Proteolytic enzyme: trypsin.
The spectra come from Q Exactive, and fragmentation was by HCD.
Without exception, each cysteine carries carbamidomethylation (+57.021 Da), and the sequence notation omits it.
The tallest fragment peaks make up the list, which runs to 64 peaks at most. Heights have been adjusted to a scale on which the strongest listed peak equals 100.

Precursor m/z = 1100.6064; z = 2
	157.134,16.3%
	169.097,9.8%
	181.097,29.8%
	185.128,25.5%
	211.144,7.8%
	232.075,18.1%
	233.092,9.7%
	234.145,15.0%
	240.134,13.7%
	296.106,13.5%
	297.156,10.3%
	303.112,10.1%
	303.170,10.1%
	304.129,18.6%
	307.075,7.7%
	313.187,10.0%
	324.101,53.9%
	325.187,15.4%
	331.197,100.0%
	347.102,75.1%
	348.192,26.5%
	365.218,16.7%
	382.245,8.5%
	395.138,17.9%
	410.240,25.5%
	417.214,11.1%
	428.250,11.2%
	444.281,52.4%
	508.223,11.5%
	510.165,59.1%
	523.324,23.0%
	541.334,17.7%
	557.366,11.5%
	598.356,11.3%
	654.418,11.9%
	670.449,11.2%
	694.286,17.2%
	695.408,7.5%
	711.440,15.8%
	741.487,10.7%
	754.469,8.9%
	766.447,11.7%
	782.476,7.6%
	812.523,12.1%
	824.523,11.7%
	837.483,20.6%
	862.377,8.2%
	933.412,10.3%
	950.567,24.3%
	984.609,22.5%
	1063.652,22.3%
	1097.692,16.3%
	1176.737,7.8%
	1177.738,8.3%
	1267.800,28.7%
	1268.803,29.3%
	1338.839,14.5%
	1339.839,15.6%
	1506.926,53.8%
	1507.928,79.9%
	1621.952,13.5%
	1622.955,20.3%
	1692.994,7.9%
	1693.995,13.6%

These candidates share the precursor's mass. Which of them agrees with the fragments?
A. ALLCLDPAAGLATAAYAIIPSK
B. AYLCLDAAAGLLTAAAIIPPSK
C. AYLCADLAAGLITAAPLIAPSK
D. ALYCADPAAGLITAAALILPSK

It's D: ALYCADPAAGLITAAALILPSK.

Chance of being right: 0.99
Assignments:
- a2, 157.13
- b2, 185.13
- y2, 234.15
- internal-PAA, 240.13
- internal-PAAG, 297.16
- y3-H2O, 313.19
- y3, 331.20
- internal-CAD, 347.10
- b3, 348.19
- internal-YCA, 395.14
- internal-PAAGL, 410.24
- y4, 444.28
- b4, 508.22
- internal-YCAD, 510.17
- internal-PAAGLI, 523.32
- y5, 557.37
- y6, 670.45
- b6, 694.29
- y7, 741.49
- y8, 812.52
- b8, 862.38
- b9, 933.41
- y10, 984.61
- y11, 1097.69
- y13, 1267.80
- y13 isotope, 1268.80
- y14, 1338.84
- y14 isotope, 1339.84
- y16, 1506.93
- y16 isotope, 1507.93
- y17, 1621.95
- y17 isotope, 1622.96
- y18, 1692.99
- y18 isotope, 1694.00